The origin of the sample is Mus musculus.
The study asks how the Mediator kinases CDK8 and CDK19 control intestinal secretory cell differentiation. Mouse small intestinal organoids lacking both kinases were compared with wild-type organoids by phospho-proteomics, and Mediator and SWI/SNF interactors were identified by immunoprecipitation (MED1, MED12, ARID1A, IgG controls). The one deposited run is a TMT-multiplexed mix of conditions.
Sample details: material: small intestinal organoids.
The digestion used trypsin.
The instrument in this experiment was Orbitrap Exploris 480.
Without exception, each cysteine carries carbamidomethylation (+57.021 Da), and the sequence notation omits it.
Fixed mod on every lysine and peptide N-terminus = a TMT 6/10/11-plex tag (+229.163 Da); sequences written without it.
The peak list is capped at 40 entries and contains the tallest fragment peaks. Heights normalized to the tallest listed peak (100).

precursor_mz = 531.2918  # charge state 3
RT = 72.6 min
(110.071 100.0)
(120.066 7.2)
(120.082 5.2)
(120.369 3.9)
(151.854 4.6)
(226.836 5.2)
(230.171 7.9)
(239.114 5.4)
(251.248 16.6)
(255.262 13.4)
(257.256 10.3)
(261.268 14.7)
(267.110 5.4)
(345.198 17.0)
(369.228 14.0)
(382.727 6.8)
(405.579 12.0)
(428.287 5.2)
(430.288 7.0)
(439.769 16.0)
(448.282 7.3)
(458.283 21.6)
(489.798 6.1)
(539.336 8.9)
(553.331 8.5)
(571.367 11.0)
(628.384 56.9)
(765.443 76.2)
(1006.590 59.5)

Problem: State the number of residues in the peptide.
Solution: Residue count: 12.

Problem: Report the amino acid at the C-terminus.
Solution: T, threonine.

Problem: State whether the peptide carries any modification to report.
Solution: No modification to report.

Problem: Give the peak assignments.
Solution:
110.07  imm. H
120.07  y1
230.17  tag ion
239.11  internal-HE-28
267.11  internal-HE
345.20  b1
430.29  a2
439.77  b6^2
458.28  b2
553.33  b8^2
571.37  b3
628.38  b4
765.44  b5
1006.59  b7

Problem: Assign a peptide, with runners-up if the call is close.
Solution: {"DLLGHLQVHETT": "99%"}